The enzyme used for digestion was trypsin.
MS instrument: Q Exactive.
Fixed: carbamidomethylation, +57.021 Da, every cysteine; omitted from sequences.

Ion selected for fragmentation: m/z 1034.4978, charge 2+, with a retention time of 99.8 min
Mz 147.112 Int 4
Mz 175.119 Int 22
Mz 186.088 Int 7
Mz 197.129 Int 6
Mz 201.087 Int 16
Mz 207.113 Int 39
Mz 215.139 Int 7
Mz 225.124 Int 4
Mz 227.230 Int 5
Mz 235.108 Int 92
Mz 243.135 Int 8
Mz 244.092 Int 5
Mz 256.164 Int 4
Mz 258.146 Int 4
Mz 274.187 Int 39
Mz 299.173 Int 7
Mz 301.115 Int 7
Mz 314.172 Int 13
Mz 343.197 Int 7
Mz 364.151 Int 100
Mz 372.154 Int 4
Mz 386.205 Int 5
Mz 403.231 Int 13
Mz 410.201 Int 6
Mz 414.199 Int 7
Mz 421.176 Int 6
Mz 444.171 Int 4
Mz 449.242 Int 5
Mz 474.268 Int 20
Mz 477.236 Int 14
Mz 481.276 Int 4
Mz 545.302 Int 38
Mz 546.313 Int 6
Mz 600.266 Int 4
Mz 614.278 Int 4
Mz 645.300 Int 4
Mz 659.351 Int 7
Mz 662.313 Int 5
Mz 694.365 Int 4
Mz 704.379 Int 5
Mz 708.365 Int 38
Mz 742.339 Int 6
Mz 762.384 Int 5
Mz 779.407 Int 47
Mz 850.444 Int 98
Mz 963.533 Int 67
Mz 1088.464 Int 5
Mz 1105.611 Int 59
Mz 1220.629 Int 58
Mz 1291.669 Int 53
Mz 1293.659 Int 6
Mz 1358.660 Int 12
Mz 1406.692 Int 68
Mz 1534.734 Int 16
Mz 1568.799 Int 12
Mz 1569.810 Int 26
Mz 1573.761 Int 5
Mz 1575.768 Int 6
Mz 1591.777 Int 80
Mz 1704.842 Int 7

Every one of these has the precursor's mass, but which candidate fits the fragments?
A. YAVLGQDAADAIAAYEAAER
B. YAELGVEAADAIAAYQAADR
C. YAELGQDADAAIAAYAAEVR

C: YAELGQDADAAIAAYAAEVR. b and y ion matches: 2 for A, 7 for B and 20 for C.

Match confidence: 90%
Identified fragments: [(175.119, "y1"), (186.088, "GQ internal"), (201.087, "AE internal"), (207.113, "a2"), (215.139, "EL-CO internal"), (225.124, "EL-H2O internal"), (235.108, "b2"), (243.135, "EL internal"), (244.092, "QD internal"), (256.164, "AAI internal"), (274.187, "y2"), (299.173, "LGQ internal"), (301.115, "GQD internal"), (314.172, "AEL internal"), (364.151, "b3"), (372.154, "GQDA internal"), (386.205, "y3-NH3"), (403.231, "y3"), (414.199, "LGQD internal"), (449.242, "a4"), (474.268, "y4"), (477.236, "b4"), (545.302, "y5"), (662.313, "b6"), (708.365, "y6"), (762.384, "y7-NH3"), (779.407, "y7"), (850.444, "y8"), (963.533, "y9"), (1088.464, "b11-NH3"), (1105.611, "y11"), (1220.629, "y12"), (1291.669, "y13"), (1406.692, "y14"), (1534.734, "y15"), (1573.761, "y16-H2O"), (1591.777, "y16"), (1704.842, "y17")]